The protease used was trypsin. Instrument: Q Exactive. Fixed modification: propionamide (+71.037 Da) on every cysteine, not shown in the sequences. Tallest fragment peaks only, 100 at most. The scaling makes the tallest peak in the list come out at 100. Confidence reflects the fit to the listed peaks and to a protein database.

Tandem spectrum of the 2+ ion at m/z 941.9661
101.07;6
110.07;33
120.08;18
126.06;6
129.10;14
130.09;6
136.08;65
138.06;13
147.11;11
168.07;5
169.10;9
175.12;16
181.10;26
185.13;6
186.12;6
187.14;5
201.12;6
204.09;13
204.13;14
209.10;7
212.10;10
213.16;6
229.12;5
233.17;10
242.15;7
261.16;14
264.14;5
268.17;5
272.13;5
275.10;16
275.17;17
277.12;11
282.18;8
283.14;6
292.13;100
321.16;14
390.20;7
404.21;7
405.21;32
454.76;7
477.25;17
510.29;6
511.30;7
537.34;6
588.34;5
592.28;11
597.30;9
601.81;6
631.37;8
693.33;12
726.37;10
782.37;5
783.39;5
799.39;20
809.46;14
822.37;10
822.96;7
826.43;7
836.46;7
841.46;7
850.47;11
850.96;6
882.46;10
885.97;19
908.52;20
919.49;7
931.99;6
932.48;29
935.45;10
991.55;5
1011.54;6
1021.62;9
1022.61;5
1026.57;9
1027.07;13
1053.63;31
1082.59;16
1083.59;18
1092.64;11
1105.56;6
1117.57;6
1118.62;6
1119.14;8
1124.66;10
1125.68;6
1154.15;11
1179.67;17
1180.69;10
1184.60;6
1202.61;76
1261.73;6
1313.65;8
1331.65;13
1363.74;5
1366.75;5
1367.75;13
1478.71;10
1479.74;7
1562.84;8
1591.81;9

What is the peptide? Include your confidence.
{"YQLFEPGLLETDGVCK": "high, 99%"}

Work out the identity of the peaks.
147.11: y1+, 321.16: y2+, 477.25: y4+, 592.28: y5+, 693.33: y6+, 822.37: y7+, 935.45: y8+, 1105.56: y10+, 1202.61: y11+, 601.81: y11++, 1331.65: y12+, 1591.81: y14+, 292.13: b2+, 405.21: b3+, 129.10: y1-H2O+, 130.09: y1-NH3+, 1184.60: y11-H2O+, 1313.65: y12-H2O+, 275.10: b2-NH3+, 264.14: a2+, 268.17: internal PGL, 390.20: internal LFE, 510.29: internal PGLLE, 101.07: imm. Q, 120.08: imm. F, 136.08: imm. Y
Apparently also in the isolation window: RPEVDLVVIASPNATHAPLALAALEAGK, charge 3, m/z 941.87; its peaks: 204.13: y2+, 275.17: y3+, 404.21: y4+, 588.34: y6+, 597.30: b5+, 809.46: b7+, 908.52: b8+, 1053.63: y11+, 1092.64: b10+, 1124.66: y12+, 1179.67: b11+, 1261.73: y13+